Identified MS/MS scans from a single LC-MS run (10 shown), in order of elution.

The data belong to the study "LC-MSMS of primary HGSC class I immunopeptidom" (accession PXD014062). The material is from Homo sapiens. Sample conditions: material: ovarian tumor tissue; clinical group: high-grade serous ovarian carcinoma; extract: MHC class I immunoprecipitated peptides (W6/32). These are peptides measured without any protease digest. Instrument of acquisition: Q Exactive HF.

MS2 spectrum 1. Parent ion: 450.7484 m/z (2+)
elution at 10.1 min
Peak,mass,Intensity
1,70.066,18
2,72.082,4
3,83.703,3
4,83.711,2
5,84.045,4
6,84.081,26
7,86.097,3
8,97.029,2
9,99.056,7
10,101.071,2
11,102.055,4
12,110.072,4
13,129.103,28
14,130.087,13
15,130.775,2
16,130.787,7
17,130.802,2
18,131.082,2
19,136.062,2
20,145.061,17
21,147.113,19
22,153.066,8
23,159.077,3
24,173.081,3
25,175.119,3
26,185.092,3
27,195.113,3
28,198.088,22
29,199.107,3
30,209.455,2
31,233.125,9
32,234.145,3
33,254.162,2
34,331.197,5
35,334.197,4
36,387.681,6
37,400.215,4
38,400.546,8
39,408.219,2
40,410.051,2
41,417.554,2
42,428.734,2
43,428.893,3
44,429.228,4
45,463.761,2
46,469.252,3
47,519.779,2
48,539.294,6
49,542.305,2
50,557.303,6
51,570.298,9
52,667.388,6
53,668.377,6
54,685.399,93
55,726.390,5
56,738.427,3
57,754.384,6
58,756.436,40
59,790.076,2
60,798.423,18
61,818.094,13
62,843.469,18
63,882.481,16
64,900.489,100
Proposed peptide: GSAPRTPSK, almost certain
Observed mass: 899.482 Da
Annotation: 147.11 -> y1 | 234.15 -> y2 | 331.20 -> y3 | 685.40 -> y6 | 756.44 -> y7 | 843.47 -> y8 | 145.06 -> b2 | 469.25 -> b5 | 570.30 -> b6 | 754.38 -> b8 | 129.10 -> y1-H2O | 130.09 -> y1-NH3 | 667.39 -> y6-H2O | 668.38 -> y6-NH3 | 334.20 -> y6-H2O++ | 738.43 -> y7-H2O | 198.09 -> b3-H2O | 542.31 -> a6 | 726.39 -> a8 | 900.49 -> parent | 131.08 -> int SA-CO | 159.08 -> int SA | 185.09 -> int PS | 199.11 -> int TP | 254.16 -> int PR | 539.29 -> int PRTPS | 70.07 -> imm P | 84.08 -> imm K-NH3

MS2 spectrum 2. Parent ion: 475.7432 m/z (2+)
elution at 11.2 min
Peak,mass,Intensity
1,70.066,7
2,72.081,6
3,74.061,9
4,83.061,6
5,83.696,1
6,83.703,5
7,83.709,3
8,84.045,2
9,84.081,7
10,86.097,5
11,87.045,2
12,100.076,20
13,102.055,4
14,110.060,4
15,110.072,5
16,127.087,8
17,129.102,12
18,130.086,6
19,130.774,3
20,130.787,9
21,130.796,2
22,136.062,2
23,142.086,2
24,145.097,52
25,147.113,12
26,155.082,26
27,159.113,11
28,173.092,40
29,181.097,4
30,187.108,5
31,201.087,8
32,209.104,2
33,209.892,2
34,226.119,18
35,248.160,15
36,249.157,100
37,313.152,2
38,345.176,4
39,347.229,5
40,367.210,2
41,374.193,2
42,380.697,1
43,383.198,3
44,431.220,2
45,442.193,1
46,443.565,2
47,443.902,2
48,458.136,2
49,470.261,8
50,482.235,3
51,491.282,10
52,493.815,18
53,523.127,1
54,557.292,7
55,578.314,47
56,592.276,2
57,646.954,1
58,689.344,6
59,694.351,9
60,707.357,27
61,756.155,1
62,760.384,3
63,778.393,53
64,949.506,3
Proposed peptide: ATAESGSVTK, almost certain
Observed mass: 949.472 Da
Annotation: 147.11 -> y1 | 248.16 -> y2 | 347.23 -> y3 | 491.28 -> y5 | 578.31 -> y6 | 707.36 -> y7 | 778.39 -> y8 | 173.09 -> b2 | 129.10 -> y1-H2O | 130.09 -> y1-NH3 | 689.34 -> y7-H2O | 345.18 -> y7-H2O++ | 760.38 -> y8-H2O | 380.70 -> y8-H2O++ | 431.22 -> y9-H2O++ | 155.08 -> b2-H2O | 226.12 -> b3-H2O | 442.19 -> b5-H2O | 145.10 -> a2 | 201.09 -> int AE | 72.08 -> imm V | 74.06 -> imm T | 84.05 -> imm E-H2O | 84.08 -> imm K-NH3 | 102.06 -> imm E
Another precursor seems to contribute: SVAHSPPEK/2 at m/z 476.25, with 187.11 -> b2 | 470.26 -> y4 | 482.24 -> b5 | 557.29 -> y5 | 694.35 -> y6

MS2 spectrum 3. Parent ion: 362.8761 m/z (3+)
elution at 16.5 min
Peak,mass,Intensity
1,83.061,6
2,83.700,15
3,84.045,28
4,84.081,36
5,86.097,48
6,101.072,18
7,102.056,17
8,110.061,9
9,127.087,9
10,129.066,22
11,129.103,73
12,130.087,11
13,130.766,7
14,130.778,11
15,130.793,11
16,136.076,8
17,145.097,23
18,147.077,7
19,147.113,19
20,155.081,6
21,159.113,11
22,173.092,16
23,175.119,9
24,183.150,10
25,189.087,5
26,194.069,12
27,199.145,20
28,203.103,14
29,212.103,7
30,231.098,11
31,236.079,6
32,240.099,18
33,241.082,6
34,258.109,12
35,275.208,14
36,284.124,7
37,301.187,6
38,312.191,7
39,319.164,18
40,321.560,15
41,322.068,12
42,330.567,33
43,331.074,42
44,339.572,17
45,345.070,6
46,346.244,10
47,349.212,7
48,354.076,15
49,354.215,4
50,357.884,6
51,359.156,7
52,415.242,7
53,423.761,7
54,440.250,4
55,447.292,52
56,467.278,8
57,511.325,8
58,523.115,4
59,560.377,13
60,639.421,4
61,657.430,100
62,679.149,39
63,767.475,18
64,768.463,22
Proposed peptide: ATEQPLTAKK, almost certain
Observed mass: 1085.606 Da
Annotation: 147.11 -> y1 | 275.21 -> y2 | 346.24 -> y3 | 447.29 -> y4 | 560.38 -> y5 | 657.43 -> y6 | 173.09 -> b2 | 129.10 -> y1-H2O | 130.09 -> y1-NH3 | 639.42 -> y6-H2O | 767.48 -> y7-H2O | 768.46 -> y7-NH3 | 155.08 -> b2-H2O | 284.12 -> b3-H2O | 145.10 -> a2 | 301.19 -> int TAK | 312.19 -> int PLT | 359.16 -> int TEQ | 440.25 -> int QPLT | 511.33 -> int PLTAK | 84.05 -> imm E-H2O | 84.08 -> imm K-NH3 | 86.10 -> imm L/I | 101.07 -> imm Q | 102.06 -> imm E

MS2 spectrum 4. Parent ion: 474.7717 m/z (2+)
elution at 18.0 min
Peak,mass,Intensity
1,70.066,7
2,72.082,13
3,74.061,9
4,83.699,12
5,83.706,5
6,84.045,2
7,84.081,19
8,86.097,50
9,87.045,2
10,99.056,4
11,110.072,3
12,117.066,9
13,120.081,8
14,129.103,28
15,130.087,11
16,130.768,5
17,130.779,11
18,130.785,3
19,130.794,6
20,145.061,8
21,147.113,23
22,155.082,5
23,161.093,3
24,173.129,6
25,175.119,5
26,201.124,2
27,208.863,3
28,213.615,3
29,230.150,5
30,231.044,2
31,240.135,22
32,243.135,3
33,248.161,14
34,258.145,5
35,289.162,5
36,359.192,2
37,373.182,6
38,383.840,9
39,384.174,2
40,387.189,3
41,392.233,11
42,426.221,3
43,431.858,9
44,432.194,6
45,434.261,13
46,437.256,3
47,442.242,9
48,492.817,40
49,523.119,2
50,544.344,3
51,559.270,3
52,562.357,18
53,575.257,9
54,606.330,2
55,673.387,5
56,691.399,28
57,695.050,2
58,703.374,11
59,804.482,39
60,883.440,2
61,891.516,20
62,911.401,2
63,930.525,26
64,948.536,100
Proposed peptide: GSLEKSVTK, almost certain
Observed mass: 947.529 Da
Annotation: 147.11 -> y1 | 248.16 -> y2 | 434.26 -> y4 | 562.36 -> y5 | 691.40 -> y6 | 804.48 -> y7 | 891.52 -> y8 | 145.06 -> b2 | 258.15 -> b3 | 387.19 -> b4 | 129.10 -> y1-H2O | 130.09 -> y1-NH3 | 544.34 -> y5-H2O | 673.39 -> y6-H2O | 437.26 -> y8-H2O++ | 240.14 -> b3-H2O | 117.07 -> a2 | 230.15 -> a3 | 359.19 -> a4 | 948.54 -> parent | 173.13 -> int SL-CO | 201.12 -> int SL | 243.14 -> int LE | 72.08 -> imm V | 74.06 -> imm T | 84.05 -> imm E-H2O | 84.08 -> imm K-NH3 | 86.10 -> imm L/I

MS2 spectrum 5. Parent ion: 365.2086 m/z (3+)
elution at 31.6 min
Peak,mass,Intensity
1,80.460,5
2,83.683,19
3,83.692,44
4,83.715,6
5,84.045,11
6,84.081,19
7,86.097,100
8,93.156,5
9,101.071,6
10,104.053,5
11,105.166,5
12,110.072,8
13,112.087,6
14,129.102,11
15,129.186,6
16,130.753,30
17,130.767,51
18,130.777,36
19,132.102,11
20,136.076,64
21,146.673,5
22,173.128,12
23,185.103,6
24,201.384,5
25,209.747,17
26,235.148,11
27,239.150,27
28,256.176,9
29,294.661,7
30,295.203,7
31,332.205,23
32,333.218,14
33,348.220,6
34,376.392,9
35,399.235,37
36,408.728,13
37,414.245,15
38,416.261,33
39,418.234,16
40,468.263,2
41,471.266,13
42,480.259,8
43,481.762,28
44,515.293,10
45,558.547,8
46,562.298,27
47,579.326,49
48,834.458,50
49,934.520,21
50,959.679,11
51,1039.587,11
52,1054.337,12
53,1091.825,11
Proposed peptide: VRTGTYRQL, almost certain
Observed mass: 1092.604 Da
Annotation: 132.10 -> y1 | 416.26 -> y3 | 579.33 -> y4 | 256.18 -> b2 | 414.25 -> b4 | 515.29 -> b5 | 834.46 -> b7 | 481.76 -> b8++ | 399.24 -> y3-NH3 | 562.30 -> y4-NH3 | 239.15 -> b2-NH3 | 408.73 -> b7-H2O++ | 84.05 -> imm Q-NH3 | 86.10 -> imm L/I | 101.07 -> imm Q | 112.09 -> imm R-NH3 | 136.08 -> imm Y

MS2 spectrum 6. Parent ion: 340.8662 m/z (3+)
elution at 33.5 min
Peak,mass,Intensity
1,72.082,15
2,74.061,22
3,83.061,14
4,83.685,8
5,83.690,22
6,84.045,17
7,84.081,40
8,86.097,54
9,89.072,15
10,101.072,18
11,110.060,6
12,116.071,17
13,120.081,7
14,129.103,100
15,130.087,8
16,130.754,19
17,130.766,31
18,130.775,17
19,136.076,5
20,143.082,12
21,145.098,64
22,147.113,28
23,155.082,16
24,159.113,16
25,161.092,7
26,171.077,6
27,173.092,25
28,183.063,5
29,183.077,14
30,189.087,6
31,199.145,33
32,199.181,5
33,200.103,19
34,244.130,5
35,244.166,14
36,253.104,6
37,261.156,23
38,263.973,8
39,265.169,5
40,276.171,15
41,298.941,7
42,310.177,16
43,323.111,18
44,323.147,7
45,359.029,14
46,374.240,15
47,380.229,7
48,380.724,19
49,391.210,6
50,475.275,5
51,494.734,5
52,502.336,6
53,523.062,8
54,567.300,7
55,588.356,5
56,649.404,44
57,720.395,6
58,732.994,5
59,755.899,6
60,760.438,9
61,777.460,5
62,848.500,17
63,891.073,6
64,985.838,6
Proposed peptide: ATAQFKINK, almost certain
Observed mass: 1019.577 Da
Annotation: 147.11 -> y1 | 74.06 -> y1++ | 261.16 -> y2 | 374.24 -> y3 | 502.34 -> y4 | 649.40 -> y5 | 777.46 -> y6 | 848.50 -> y7 | 475.28 -> y8++ | 173.09 -> b2 | 244.13 -> b3 | 760.44 -> b7 | 380.72 -> b7++ | 129.10 -> y1-H2O | 130.09 -> y1-NH3 | 155.08 -> b2-H2O | 145.10 -> a2 | 84.05 -> imm Q-NH3 | 84.08 -> imm K-NH3 | 86.10 -> imm L/I | 101.07 -> imm Q | 120.08 -> imm F

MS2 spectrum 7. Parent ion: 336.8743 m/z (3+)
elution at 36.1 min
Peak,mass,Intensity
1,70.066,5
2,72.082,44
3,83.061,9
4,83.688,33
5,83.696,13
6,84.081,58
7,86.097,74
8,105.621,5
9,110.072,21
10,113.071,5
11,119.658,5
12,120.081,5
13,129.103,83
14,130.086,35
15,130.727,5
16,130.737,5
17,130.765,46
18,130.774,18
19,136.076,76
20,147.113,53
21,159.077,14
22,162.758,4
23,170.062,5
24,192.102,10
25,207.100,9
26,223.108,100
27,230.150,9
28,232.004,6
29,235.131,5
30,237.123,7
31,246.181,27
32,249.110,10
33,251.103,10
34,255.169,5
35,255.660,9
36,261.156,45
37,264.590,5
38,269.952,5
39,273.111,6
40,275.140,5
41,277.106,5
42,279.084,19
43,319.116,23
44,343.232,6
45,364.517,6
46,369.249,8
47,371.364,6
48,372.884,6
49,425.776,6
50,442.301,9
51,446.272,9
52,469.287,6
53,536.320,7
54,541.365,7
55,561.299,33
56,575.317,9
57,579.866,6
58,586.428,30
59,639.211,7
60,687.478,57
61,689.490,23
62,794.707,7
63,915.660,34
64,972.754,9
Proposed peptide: ASYTKIVVK, almost certain
Observed mass: 1007.601 Da
Annotation: 147.11 -> y1 | 246.18 -> y2 | 586.43 -> y5 | 687.48 -> y6 | 425.78 -> y7++ | 469.29 -> y8++ | 159.08 -> b2 | 129.10 -> y1-H2O | 130.09 -> y1-NH3 | 343.23 -> int TKI | 442.30 -> int TKIV | 72.08 -> imm V | 84.08 -> imm K-NH3 | 86.10 -> imm L/I | 136.08 -> imm Y

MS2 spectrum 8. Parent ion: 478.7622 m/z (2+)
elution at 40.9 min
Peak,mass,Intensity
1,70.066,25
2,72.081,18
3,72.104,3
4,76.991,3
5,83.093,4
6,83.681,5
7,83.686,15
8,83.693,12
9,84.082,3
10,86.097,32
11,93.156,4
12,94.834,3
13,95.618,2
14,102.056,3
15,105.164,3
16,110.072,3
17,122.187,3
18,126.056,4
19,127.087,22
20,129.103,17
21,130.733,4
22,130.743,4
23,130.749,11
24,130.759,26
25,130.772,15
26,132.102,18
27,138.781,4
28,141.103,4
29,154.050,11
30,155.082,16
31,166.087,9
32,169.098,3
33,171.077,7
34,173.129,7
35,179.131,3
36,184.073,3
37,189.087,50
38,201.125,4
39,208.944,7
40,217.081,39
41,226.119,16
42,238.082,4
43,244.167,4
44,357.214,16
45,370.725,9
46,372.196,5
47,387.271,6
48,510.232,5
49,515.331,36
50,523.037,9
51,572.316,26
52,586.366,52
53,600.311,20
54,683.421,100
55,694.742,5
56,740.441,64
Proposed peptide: SEGPAQRVL, almost certain
Observed mass: 955.510 Da
Annotation: 132.10 -> y1 | 387.27 -> y3 | 515.33 -> y4 | 586.37 -> y5 | 683.42 -> y6 | 740.44 -> y7 | 370.73 -> y7++ | 217.08 -> b2 | 189.09 -> a2 | 127.09 -> int GP-CO | 141.10 -> int PA-CO | 155.08 -> int GP | 169.10 -> int PA | 226.12 -> int GPA | 70.07 -> imm P | 72.08 -> imm V | 86.10 -> imm L/I | 102.06 -> imm E

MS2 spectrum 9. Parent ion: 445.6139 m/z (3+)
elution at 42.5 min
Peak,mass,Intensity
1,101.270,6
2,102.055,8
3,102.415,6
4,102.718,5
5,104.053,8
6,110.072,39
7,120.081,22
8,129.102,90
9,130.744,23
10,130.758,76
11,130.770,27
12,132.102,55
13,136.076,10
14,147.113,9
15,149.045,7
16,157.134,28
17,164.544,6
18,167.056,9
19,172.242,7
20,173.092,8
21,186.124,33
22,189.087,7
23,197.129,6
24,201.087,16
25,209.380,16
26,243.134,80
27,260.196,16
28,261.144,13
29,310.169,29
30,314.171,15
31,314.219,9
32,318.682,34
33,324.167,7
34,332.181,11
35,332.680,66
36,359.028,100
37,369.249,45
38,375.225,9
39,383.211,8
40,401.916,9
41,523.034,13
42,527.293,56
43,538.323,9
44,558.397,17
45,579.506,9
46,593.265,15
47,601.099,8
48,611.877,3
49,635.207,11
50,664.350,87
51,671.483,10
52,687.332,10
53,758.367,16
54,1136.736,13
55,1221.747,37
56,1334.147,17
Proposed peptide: QRIEHLIGKKL, almost certain
Observed mass: 1333.820 Da
Annotation: 132.10 -> y1 | 260.20 -> y2 | 558.40 -> y5 | 671.48 -> y6 | 527.29 -> b4 | 664.35 -> b5 | 332.68 -> b5++ | 538.32 -> b9++ | 324.17 -> b5-NH3++ | 314.22 -> int GKK | 102.06 -> imm E | 110.07 -> imm H

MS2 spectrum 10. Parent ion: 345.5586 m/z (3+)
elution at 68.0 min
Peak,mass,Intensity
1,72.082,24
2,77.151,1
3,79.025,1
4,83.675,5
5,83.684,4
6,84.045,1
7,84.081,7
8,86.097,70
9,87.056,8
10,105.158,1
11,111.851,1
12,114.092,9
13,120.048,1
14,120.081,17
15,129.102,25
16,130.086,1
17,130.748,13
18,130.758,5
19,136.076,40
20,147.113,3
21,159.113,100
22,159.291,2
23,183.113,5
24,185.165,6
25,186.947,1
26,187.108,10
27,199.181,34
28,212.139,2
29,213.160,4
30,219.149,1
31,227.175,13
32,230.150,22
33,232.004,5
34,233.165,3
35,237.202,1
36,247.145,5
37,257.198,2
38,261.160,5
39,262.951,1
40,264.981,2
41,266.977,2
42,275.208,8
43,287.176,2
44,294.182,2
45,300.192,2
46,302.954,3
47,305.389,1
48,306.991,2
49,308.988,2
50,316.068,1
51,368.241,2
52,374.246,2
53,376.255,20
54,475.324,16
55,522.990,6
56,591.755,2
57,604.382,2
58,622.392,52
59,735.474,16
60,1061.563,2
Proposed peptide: SVLLFVTKK, almost certain
Observed mass: 1033.654 Da
Annotation: 147.11 -> y1 | 275.21 -> y2 | 376.26 -> y3 | 475.32 -> y4 | 622.39 -> y5 | 735.47 -> y6 | 368.24 -> y6++ | 187.11 -> b2 | 300.19 -> b3 | 129.10 -> y1-H2O | 130.09 -> y1-NH3 | 257.20 -> y2-H2O | 604.38 -> y5-H2O | 159.11 -> a2 | 185.17 -> int VL-CO | 199.18 -> int LL-CO | 212.14 -> int TK-H2O | 213.16 -> int VL | 219.15 -> int FV-CO | 227.18 -> int LL | 230.15 -> int TK | 233.17 -> int LF-CO | 247.15 -> int FV | 261.16 -> int LF | 374.25 -> int LLF | 72.08 -> imm V | 84.08 -> imm K-NH3 | 86.10 -> imm L/I | 120.08 -> imm F